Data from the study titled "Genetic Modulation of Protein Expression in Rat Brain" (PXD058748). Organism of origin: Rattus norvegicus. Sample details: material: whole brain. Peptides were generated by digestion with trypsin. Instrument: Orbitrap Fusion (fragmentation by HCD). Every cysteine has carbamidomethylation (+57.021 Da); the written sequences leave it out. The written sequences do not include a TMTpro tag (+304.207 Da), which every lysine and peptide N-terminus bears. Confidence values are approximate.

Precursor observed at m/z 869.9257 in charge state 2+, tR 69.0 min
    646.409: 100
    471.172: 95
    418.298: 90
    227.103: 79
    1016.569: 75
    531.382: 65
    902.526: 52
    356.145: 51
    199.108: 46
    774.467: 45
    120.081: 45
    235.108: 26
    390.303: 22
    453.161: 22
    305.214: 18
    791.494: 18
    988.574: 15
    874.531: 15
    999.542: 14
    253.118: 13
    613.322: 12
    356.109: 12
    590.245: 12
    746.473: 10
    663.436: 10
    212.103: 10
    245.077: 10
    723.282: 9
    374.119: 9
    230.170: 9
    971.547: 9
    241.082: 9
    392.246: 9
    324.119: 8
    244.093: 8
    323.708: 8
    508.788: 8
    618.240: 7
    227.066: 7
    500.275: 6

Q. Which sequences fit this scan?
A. {"LLDQQNPEEDFS": 0.99}

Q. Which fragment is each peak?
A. 646.409 [b3+]; 471.172 [internal PEED]; 418.298 [b1+]; 227.103 [internal PE]; 1016.569 [b6+]; 531.382 [b2+]; 902.526 [b5+]; 356.145 [internal PEE]; 199.108 [internal PE-CO]; 774.467 [b4+]; 120.081 [F immonium]; 235.108 [y2-H2O+]; 390.303 [a1+]; 305.214 [tag ion]; 988.574 [a6+]; 874.531 [a5+]; 999.542 [b6-NH3+]; 253.118 [y2+]; 356.109 [internal EED-H2O]; 746.473 [a4+]; 212.103 [internal NP]; 245.077 [internal ED]; 723.282 [y6+]; 374.119 [internal EED]; 244.093 [internal DQ]; 618.240 [internal PEEDF]; 227.066 [internal ED-H2O]

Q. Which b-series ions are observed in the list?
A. b1, b2, b3, b4, b5 and b6.